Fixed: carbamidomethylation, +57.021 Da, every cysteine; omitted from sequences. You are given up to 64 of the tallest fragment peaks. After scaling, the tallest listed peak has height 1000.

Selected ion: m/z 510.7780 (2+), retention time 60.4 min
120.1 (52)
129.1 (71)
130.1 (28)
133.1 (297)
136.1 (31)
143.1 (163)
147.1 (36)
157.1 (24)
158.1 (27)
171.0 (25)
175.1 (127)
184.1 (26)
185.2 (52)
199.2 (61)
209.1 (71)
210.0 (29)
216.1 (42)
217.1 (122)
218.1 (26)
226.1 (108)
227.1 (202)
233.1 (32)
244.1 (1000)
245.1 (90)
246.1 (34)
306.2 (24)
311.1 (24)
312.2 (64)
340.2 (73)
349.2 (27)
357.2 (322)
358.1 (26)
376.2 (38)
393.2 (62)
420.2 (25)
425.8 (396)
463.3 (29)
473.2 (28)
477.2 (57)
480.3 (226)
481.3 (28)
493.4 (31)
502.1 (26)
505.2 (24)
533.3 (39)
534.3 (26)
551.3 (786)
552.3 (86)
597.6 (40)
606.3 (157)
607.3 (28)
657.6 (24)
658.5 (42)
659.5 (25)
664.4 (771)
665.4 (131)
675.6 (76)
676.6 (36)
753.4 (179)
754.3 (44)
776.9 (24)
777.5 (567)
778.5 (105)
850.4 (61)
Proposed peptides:
1. DQLIASFAR [firm, 99%]
Modified residues: none
Theoretical neutral mass: 1019.5400 Da
Cleavages seen: 6 of 8
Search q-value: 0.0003
Observed mass: 1019.541 Da
Assigned peaks:
ion	m/z
y_1 +R	175.1
y_3 +FA	393.2
y_4 +S	480.3
y_5 +A	551.3
y_6 +I	664.4
y_7 +L	777.5
b_2 +DQ	244.1
b_3 +L	357.2
y_1-18	157.1
y_3-17	376.2
y_4-17	463.3
y_5-18	533.3
b_2-18	226.1
b_2-17	227.1
b_3-17	340.2
a_2	216.1
imm(F)	120.1
b_3 M+1	358.1
y_4 M+1	481.3
y_5 M+1	552.3
y_6 M+1	665.4
y_7 M+1	778.5

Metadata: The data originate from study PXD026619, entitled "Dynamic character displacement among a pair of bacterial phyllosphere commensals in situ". Species listed for the study: Rhizobium sp. Leaf68 and Sphingomonas sp. Leaf257. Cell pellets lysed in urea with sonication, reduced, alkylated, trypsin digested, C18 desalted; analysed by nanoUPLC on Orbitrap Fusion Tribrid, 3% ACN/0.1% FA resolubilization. Protease: trypsin. Fragmentation: HCD; instrument: Orbitrap Fusion. Fragment tolerance: 0.5 m/z.